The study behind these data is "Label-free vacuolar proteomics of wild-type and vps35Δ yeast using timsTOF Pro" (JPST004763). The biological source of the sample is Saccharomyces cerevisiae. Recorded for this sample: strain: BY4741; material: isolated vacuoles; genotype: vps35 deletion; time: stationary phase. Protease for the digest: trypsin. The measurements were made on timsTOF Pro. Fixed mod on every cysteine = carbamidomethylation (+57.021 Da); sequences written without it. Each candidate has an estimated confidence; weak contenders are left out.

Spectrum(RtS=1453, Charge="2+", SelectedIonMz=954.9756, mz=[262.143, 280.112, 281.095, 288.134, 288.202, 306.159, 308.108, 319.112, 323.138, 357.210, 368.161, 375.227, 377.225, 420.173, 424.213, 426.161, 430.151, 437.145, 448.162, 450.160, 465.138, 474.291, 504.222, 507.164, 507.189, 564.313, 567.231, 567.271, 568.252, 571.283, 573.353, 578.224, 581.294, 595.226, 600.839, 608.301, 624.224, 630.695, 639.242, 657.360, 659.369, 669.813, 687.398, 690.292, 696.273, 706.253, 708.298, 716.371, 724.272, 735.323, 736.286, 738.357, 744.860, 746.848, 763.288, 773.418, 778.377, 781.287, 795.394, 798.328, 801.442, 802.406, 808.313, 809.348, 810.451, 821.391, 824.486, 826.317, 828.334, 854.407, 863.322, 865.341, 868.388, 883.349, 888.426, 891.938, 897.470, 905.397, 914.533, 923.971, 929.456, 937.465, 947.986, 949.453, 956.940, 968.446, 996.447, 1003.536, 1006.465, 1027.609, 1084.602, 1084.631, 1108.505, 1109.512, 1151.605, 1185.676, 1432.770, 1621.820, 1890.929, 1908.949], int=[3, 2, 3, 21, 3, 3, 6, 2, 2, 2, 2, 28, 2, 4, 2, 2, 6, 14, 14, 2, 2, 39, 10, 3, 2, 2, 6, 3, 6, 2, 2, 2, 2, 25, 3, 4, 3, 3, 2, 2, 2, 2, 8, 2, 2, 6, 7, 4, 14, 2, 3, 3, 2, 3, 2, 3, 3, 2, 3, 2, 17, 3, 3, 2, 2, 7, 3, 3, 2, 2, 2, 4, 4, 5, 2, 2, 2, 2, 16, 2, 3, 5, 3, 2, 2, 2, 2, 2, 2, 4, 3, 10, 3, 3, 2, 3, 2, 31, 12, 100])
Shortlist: {"TWCFETGLLNNVVLDK": "very high, 99%"}
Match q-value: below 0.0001; Protein's organism: Saccharomyces cerevisiae; Residues the ladder does not order: T1-W2, D15-K16
Assigned peaks: 262.143 [y2], 288.134 [b2], 357.210 [y3-H2O], 375.227 [y3], 420.173 [a3], 430.151 [b3-H2O], 437.145 [int CFE], 448.162 [b3], 474.291 [y4], 573.353 [y5], 595.226 [b4], 687.398 [y6], 696.273 [a5], 706.253 [b5-H2O], 724.272 [b5], 801.442 [y7], 802.406 [y14-H2O++], 914.533 [y8], 1027.609 [y9], 1084.631 [y10], 1108.505 [b9], 1109.512 [b9 M+1], 1185.676 [y11], 1621.820 [y14], 1908.949 [precursor]